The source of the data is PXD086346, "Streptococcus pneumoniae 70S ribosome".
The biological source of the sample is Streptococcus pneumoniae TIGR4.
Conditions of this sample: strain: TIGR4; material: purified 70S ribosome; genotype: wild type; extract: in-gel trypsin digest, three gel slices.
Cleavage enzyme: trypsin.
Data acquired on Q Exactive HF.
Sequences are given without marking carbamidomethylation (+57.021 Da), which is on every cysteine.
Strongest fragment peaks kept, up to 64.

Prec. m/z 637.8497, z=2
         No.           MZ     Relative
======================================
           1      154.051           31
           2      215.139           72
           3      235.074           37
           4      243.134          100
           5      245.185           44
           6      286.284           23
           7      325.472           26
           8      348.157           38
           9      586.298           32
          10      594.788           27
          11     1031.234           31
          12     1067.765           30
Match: ELIETPISM(ox)LI [probable, 90%]
Mods: oxidation on M9 | Monoisotopic mass: 1273.6839 Da | Intensity explained: 66% | Source protein: Acetoin dehydrogenase complex, E2 component, dihydrolipoamide acetyltransferase (SP_1162, A0A0H2UQ85) | Location: 337-347 | Protein's organism: Streptococcus pneumoniae | Order not fixed by the main ion series: E1-L2, I3-T5, P6-M9
What each peak is:
a2	215.139
int(SM(ox))	235.074
b2	243.134
y2	245.185
int(ISM(ox))	348.157
b5	586.298